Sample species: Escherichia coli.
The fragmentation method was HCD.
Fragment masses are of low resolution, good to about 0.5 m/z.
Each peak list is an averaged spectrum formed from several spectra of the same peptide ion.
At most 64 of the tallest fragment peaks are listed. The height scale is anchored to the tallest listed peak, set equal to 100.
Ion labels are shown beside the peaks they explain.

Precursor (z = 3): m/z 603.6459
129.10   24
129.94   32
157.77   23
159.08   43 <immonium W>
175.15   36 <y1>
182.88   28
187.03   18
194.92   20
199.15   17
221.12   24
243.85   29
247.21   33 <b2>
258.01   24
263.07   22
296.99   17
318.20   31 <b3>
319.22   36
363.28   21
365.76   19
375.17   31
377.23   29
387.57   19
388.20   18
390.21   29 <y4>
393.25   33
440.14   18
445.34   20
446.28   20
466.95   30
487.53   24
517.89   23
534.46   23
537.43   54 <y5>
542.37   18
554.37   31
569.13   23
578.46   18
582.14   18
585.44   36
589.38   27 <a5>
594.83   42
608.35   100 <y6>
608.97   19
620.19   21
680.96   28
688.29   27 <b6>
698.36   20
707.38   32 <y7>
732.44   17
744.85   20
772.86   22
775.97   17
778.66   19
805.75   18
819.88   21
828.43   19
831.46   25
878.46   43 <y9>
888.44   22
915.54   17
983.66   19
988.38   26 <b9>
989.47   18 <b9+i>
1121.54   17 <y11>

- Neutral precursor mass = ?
  1807.916 Da, which is the difference m/z − 1.00728 multiplied by 3.

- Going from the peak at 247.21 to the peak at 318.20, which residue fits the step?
  Gap: 70.99 | Match: alanine (A) | Residue mass: 71.04

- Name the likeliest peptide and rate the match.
  VFAWLAGWGNVAFTGGR
Conf.: almost certain

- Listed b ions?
  b2, b3, b6 and b9.

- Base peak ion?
  m/z 608.35 is identified as y6, representing the last 6 residues (AFTGGR), charge 1+.